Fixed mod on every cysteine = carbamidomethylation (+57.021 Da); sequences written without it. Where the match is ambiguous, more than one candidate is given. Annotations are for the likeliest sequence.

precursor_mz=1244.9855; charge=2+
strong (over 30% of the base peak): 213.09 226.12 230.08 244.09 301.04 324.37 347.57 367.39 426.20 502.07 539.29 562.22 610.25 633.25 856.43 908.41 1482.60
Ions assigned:
| m/z | ion |
|---|---|
| 562.22 | y6 |
| 633.25 | y7 |
| 230.08 | b2 |
| 244.09 | y2-H2O |
| 426.20 | b4-H3PO4 |
| 539.29 | b5-H3PO4 |
Assignment: DNLT(+79.97)LWTSDTQGDEAEAGEGGEN 0.25; alternatively DNLTLWTS(+79.97)DTQGDEAEAGEGGEN 0.15; alternatively DNLTLWTSDT(+79.97)QGDEAEAGEGGEN 0.10; alternatively DNLTLWT(+79.97)SDTQGDEAEAGEGGEN 0.05
Too few site-determining ions to place the modification firmly.
Measured neutral mass: 2487.956 Da

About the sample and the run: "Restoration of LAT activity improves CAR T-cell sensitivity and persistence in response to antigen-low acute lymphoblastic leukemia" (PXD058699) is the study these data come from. Derived from Homo sapiens. The proteins underwent trypsin digestion. The mass spectrometer used for acquisition was Q Exactive HF-X. Fragments with a clear isotope pattern were recalculated as singly charged ions.